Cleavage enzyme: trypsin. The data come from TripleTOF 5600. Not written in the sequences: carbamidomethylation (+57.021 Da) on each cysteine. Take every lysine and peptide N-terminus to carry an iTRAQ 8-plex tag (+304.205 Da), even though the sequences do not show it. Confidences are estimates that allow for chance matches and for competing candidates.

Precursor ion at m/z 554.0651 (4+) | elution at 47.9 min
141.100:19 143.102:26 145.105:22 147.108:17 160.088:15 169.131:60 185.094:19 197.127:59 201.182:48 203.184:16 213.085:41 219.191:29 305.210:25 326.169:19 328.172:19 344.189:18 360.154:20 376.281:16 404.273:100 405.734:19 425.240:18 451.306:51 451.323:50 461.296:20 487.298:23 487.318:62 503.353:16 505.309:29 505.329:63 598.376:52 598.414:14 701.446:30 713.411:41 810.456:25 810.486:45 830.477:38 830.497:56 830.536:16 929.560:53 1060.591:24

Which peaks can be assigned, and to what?
whole tag at 305.210, int PVE at 326.169, int FPD at 360.154, a1 at 376.281, y4 2+ at 405.734, int PVEV at 425.240, y1 at 451.323, b2-H2O at 487.318, b2 at 505.329, y2 at 598.376, b4 at 701.446, y3 at 713.411, y4 at 810.456, b5 at 830.497, b6 at 929.560, b7 at 1060.591

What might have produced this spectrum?
VTPVEVMPVFPDFK
Estimated probability: 0.99

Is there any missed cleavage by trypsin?
The peptide contains none.

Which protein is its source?
RNA polymerase II-associated factor 1 homolog (Paf1, Q8K2T8), residues 199 to 212.

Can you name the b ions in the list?
b2, b4, b5, b6 and b7.